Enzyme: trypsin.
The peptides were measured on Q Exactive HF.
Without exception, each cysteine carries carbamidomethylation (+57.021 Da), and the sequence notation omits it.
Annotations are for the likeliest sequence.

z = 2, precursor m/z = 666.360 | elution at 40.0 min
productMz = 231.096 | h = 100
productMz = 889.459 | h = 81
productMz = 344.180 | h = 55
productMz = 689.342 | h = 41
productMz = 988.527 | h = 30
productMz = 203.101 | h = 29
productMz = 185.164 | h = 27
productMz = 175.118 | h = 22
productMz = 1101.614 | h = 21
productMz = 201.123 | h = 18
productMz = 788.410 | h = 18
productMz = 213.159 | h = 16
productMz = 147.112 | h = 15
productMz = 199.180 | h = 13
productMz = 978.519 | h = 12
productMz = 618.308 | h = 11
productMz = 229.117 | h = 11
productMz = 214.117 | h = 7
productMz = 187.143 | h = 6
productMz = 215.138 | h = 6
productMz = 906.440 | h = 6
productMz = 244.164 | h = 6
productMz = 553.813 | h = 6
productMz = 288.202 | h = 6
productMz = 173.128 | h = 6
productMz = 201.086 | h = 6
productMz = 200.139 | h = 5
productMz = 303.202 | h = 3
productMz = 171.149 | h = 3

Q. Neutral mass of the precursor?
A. Multiplying (m/z − 1.00728) by 2 gives a neutral mass of 1330.705 Da.

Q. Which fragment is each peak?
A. [(147.112, "y1 +K"), (303.202, "y3 +VG"), (618.308, "y6 +ADE"), (689.342, "y7 +A"), (788.410, "y8 +V"), (889.459, "y9 +T"), (988.527, "y10 +V"), (1101.614, "y11 +L"), (231.096, "b2 +TE"), (344.180, "b3 +L"), (203.101, "a2"), (173.128, "internal VT-CO"), (185.164, "internal LV-CO"), (201.123, "internal VT"), (213.159, "internal LV"), (229.117, "internal EV")]

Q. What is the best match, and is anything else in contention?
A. TELVTVAADEVGK (99%)

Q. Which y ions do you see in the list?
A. y1, y3, y6, y7, y8, y9, y10 and y11.

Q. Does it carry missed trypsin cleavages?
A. There are none.

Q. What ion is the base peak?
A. m/z 231.096 is labelled b2, which refers to the first 2 residues (TE), charge 1+.

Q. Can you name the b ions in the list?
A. b2 and b3.